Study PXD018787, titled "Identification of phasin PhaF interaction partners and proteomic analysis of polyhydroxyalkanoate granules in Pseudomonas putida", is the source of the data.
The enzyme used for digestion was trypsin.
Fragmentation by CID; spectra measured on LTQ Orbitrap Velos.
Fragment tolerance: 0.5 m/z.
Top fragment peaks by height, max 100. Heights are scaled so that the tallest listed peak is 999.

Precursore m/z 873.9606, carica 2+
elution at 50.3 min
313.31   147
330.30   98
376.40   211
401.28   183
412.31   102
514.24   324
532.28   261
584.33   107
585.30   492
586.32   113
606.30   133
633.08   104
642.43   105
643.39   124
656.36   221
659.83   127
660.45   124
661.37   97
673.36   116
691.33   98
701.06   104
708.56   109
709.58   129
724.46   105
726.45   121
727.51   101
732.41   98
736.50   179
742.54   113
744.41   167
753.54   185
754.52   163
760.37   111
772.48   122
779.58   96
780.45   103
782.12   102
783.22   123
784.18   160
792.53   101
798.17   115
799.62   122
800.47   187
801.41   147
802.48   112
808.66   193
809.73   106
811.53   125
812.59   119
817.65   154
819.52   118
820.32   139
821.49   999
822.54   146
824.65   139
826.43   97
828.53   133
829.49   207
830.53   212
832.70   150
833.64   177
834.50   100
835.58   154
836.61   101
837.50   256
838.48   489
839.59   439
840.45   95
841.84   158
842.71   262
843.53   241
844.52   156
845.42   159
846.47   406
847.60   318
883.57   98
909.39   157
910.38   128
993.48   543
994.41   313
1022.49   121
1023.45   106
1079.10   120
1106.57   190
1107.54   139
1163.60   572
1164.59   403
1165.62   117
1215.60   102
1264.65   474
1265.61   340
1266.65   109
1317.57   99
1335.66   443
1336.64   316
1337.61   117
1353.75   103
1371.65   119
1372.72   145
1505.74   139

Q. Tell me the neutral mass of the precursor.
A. Taking the proton mass 1.00728 off the m/z and then multiplying by 2 gives 1745.907 Da.

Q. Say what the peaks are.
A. y6+ at 532.28, y7+ at 660.45, y8+ at 846.47, y9+ at 993.48, y10+ at 1106.57, y11+ at 1163.60, y12+ at 1264.65, y13+ at 1335.66, y15+ at 1505.74, y15++ at 753.54, y16++ at 817.65, b3+ at 313.31, b4+ at 412.31, b6+ at 584.33, b11+ at 1215.60, b13+ at 1371.65, y7-NH3+ at 643.39, b8-H2O+ at 736.50, b9-H2O+ at 883.57, b13-H2O+ at 1353.75, y9+ isotope at 994.41, y10+ isotope at 1107.54, y11+ isotope at 1164.59, y12+ isotope at 1265.61, y13+ isotope at 1336.64

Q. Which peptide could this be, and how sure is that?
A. LQAVATGIM(ox)WQGVATGK (confidence 99%)

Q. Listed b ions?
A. b3, b4, b6, b11 and b13.